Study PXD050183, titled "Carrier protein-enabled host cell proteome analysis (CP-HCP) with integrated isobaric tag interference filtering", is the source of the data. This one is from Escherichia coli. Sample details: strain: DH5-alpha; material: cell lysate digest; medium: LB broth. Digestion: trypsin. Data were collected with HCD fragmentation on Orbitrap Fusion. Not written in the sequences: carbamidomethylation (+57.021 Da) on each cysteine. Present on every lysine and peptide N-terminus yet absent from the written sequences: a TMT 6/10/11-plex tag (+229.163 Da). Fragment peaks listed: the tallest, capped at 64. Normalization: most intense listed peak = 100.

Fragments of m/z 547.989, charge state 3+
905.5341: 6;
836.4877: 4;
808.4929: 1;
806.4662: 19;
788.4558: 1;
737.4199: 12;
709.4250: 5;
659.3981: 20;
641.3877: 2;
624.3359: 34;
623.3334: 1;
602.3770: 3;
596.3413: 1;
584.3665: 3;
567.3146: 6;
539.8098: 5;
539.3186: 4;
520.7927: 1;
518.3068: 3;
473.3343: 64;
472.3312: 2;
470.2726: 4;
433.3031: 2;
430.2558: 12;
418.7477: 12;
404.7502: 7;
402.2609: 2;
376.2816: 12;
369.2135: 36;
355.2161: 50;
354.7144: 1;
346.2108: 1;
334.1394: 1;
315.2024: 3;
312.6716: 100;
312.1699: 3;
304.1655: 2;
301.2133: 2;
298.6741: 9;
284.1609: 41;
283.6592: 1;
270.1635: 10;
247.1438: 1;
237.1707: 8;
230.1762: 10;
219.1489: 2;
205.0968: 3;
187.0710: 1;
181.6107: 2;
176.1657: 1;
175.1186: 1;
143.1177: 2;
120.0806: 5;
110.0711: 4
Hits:
  AEHGIVFGEPK [secure]
Modified residues: only the fixed ones
Molecular formula: C70[13C]8H122N16[15N]2O20
Monoisotopic mass: 1640.9292 Da
Matched intensity: 77%
Bonds covered: 10 of 10
Protein match: Dihydrolipoyl dehydrogenase (lpdA, P0A9P2)
Residues: 70-80
Organism: Escherichia coli
Peak identities:
905.5341: 6 y6;
836.4877: 4 b6;
808.4929: 1 a6;
806.4662: 19 y5;
788.4558: 1 y5-H2O;
737.4199: 12 b5;
709.4250: 5 a5;
659.3981: 20 y4;
641.3877: 2 y4-H2O;
624.3359: 34 b4;
623.3334: 1 unassigned;
602.3770: 3 y3;
596.3413: 1 a4;
584.3665: 3 y3-H2O;
567.3146: 6 b3;
539.8098: 5 unassigned;
539.3186: 4 a3;
520.7927: 1 b8²⁺;
518.3068: 3 unassigned;
473.3343: 64 y2;
472.3312: 2 unassigned;
470.2726: 4 unassigned;
433.3031: 2 unassigned;
430.2558: 12 b2;
418.7477: 12 b6²⁺;
404.7502: 7 unassigned;
402.2609: 2 a2;
376.2816: 12 y1;
369.2135: 36 b5²⁺;
355.2161: 50 unassigned;
354.7144: 1 unassigned;
346.2108: 1 unassigned;
334.1394: 1 unassigned;
315.2024: 3 unassigned;
312.6716: 100 b4²⁺;
312.1699: 3 unassigned;
304.1655: 2 internal VFG;
301.2133: 2 b1;
298.6741: 9 unassigned;
284.1609: 41 b3²⁺;
283.6592: 1 unassigned;
270.1635: 10 unassigned;
247.1438: 1 unassigned;
237.1707: 8 y2²⁺;
230.1762: 10 unassigned;
219.1489: 2 unassigned;
205.0968: 3 internal FG;
187.0710: 1 internal GE;
181.6107: 2 unassigned;
176.1657: 1 unassigned;
175.1186: 1 unassigned;
143.1177: 2 unassigned;
120.0806: 5 imm(F);
110.0711: 4 imm(H)